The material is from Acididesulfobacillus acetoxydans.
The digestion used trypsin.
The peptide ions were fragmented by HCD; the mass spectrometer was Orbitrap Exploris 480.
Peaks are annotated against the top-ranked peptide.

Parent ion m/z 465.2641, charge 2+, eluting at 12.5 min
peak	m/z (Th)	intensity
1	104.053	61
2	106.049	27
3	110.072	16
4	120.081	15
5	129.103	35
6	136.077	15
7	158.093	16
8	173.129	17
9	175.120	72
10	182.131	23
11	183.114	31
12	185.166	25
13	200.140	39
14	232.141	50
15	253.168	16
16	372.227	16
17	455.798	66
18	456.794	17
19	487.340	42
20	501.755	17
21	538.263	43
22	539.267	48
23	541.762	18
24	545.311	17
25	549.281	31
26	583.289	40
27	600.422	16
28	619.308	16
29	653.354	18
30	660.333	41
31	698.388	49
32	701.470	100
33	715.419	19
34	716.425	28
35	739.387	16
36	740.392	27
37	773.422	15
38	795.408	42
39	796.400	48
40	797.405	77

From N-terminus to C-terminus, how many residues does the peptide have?
8 residues in total.

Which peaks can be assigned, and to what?
y1-NH3 at 158.093 | y1 at 175.120 | y2 at 232.141 | b2-NH3 at 253.168 | y5 at 545.311 | y6 at 660.333 | b6 at 698.388

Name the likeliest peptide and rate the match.
LRDIAEGR (0.98)

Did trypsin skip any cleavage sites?
1 in total, after R2.

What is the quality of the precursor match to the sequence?
The error is +5.0 ppm, given a calculated m/z of 465.2618.

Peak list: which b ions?
b6.

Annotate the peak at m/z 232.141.
The peak at m/z 232.141 comes from y2, that is, the last 2 residues (GR), charge 1+.